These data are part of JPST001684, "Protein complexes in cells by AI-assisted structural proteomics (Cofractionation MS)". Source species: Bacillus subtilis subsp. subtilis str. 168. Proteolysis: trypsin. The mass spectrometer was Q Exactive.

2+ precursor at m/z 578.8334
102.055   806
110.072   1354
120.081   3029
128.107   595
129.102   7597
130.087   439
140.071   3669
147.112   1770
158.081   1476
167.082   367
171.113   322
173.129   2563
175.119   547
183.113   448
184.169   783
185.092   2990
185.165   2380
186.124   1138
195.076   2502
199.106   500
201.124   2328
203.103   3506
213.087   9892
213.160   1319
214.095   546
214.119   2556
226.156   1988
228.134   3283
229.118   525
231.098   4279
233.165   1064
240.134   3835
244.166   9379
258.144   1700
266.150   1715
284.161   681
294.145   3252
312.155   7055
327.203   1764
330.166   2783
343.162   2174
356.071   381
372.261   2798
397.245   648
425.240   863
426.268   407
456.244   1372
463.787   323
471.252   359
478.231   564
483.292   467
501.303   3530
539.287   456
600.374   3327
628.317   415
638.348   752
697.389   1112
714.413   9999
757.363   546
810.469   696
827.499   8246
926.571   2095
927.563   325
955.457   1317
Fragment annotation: 147.11 [y1]; 244.17 [y2]; 372.26 [y3]; 501.30 [y4]; 600.37 [y5]; 714.41 [y6]; 827.50 [y7]; 926.57 [y8]; 463.79 [y8++]; 231.10 [b2]; 330.17 [b3]; 129.10 [y1-H2O]; 130.09 [y1-NH3]; 226.16 [y2-H2O]; 483.29 [y4-H2O]; 697.39 [y6-NH3]; 810.47 [y7-NH3]; 213.09 [b2-H2O]; 312.16 [b3-H2O]; 425.24 [b4-H2O]; 539.29 [b5-H2O]; 638.35 [b6-H2O]; 102.06 [a1]; 203.10 [a2]; 173.13 [int. TV-CO]; 183.11 [int. TV-H2O]; 185.17 [int. VL-CO]; 186.12 [int. NV-CO]; 201.12 [int. TV]; 213.16 [int. VL]; 214.12 [int. NV]; 228.13 [int. LN]; 229.12 [int. VE]; 240.13 [int. EK-H2O]; 258.14 [int. EK]; 327.20 [int. VLN]; 343.16 [int. NVE]; 426.27 [int. VLNV]; 456.24 [int. LNVE]
Best match: ETVLNVEKPK (firm)
Theoretical neutral mass: 1155.6499 Da; Mass error: +2.0 ppm; Matched intensity: 79%; Protein match: Glucose-6-phosphate isomerase (pgi, P80860); Cleavage: one end was not made by the enzyme; Stretches of unproven order: E1-T2